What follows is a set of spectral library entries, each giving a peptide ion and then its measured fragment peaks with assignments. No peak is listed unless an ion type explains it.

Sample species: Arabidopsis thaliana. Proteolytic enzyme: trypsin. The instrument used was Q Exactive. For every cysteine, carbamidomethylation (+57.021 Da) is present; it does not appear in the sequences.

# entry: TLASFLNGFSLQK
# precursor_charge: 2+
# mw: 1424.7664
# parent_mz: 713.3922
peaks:
- m=475.284 h=173 (y4)
- m=679.378 h=206 (y6)
- m=793.418 h=395 (y7)
- m=906.505 h=418 (y8)
- m=1053.571 h=440 (y9)
- m=1140.611 h=560 (y10)
- m=1211.643 h=999 (y11)
$$$$
Probability correct: 99%